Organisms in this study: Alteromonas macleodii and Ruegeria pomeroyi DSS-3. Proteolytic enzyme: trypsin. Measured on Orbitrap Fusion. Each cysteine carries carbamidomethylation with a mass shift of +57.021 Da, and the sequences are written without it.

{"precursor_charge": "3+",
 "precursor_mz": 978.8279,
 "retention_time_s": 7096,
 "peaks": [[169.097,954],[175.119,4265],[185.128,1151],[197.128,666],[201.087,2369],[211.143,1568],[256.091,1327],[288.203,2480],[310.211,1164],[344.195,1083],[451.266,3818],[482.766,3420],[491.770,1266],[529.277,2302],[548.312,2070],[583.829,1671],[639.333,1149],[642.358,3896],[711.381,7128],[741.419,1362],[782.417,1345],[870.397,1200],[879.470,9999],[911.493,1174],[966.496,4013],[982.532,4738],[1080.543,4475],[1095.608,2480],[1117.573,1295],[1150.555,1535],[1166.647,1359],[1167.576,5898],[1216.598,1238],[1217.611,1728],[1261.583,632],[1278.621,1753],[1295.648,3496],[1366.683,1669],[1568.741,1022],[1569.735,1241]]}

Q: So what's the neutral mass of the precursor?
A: The calculation (m/z − 1.00728) × 3 returns 2933.462 Da.

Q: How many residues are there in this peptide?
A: Peptide length = 28 residues.

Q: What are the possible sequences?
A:
1) LPVFGQPATALAEADSAQSNSPAPYYLR (near certain, 99%)

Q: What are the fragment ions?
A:
m/z 169.097: internal-PA
m/z 175.119: y1
m/z 185.128: internal-AL
m/z 197.128: internal-PV
m/z 201.087: internal-AE
m/z 211.143: b2
m/z 288.203: y2
m/z 310.211: b3
m/z 344.195: internal-PVF
m/z 451.266: y3
m/z 529.277: internal-PVFGQ
m/z 642.358: b6
m/z 711.381: y5
m/z 782.417: y6
m/z 879.470: y7
m/z 911.493: b9
m/z 966.496: y8
m/z 982.532: b10
m/z 1080.543: y9
m/z 1095.608: b11
m/z 1150.555: y10-NH3
m/z 1166.647: b12
m/z 1167.576: y10
m/z 1366.683: y12
m/z 1568.741: y14
m/z 1569.735: y14 13C

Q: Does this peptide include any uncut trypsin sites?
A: No.

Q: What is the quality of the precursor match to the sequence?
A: Expected m/z 978.8259; deviation +2.0 ppm.

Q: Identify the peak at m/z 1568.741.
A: The peak at m/z 1568.741 is the ion y14, which here means the last 14 residues (DSAQSNSPAPYYLR), charge 1+.